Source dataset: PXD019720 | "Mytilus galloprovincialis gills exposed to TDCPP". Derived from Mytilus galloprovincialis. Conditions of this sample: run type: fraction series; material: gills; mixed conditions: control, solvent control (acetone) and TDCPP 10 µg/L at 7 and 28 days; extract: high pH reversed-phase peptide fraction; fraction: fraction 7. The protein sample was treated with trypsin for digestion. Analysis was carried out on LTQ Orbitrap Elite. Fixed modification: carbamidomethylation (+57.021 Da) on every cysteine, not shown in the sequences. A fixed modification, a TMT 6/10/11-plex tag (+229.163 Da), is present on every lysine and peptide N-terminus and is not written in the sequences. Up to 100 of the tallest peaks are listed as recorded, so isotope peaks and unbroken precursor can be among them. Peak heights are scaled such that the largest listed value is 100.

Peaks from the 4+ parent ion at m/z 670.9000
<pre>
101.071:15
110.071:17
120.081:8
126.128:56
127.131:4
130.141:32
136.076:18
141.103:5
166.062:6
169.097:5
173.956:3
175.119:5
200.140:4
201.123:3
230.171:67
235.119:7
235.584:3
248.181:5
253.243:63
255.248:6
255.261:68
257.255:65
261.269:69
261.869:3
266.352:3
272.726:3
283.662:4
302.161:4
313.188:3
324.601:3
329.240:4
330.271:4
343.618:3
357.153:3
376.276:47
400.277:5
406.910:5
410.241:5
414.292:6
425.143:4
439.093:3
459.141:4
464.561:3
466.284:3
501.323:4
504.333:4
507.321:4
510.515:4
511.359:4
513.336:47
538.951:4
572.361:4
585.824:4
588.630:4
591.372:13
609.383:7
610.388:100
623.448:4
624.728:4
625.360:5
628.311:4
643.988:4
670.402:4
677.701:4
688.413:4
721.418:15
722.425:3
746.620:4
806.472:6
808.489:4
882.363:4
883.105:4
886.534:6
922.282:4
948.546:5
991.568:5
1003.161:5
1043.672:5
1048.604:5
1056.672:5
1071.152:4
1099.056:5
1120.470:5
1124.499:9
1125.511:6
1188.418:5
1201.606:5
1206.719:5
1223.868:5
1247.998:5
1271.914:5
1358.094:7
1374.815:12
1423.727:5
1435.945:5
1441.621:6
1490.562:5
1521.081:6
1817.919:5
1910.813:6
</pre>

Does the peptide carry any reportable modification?
None.

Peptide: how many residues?
Residues: 18.

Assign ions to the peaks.
376.28 y1; 513.34 y2; 610.39 y3; 329.24 b1; 400.28 b2; 501.32 b3; 572.36 b4; 1043.67 b6; 1206.72 b7; 1374.82 b9; 808.49 b11^2+; 721.42 y4-NH3; 948.55 y6-H2O; 1048.60 y7-NH3; 313.19 int. ALQ; 410.24 int. PALQ; 101.07 immonium Q; 110.07 immonium H; 136.08 immonium Y; 230.17 tag ion; 126.13 reporter ion; 127.13 reporter ion; 130.14 reporter ion; 722.43 y4-NH3 M+1

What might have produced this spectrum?
VATANKYPALQVDLQPHK (confident)

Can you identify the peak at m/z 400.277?
The annotation at m/z 400.277 is b2, which stands for the first 2 residues (VA), charge 1+.

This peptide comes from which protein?
H15 domain-containing protein (MGAL_10B093804, A0A8B6DHD7), residues 189 to 206.

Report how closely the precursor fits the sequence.
Against the calculated m/z of 670.8993, the error is +1.1 ppm.

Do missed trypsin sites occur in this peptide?
1 skipped, after K6.